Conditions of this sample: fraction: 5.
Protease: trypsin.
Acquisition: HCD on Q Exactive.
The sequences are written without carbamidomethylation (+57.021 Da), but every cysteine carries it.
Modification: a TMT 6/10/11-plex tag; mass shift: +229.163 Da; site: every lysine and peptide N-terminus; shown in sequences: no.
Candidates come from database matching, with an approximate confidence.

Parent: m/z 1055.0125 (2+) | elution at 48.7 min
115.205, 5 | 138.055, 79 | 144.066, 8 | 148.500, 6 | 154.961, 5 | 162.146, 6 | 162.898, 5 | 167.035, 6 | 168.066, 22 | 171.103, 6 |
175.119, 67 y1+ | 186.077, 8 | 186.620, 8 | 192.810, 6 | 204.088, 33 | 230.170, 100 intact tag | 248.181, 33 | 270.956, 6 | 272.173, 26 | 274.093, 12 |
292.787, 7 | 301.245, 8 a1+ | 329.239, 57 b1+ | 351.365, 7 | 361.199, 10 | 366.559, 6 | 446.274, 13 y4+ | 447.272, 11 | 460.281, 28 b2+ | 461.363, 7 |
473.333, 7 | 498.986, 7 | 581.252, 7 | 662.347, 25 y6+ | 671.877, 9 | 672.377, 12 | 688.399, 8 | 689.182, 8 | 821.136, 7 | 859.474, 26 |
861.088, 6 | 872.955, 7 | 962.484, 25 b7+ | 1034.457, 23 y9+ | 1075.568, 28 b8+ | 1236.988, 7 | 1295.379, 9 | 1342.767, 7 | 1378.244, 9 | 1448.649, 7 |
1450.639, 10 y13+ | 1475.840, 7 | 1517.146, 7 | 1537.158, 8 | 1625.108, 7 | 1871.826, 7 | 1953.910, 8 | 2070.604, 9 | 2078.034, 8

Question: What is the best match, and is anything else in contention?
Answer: VMQASSELPCDSEATVR, 99%

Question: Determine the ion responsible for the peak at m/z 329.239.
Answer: m/z 329.239, ion b1+, the first residue (V), charge 1+.

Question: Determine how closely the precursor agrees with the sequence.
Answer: The mass error is +1.1 ppm, as the calculated m/z is 1055.0113.

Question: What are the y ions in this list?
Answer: y1, y4, y6, y9 and y13.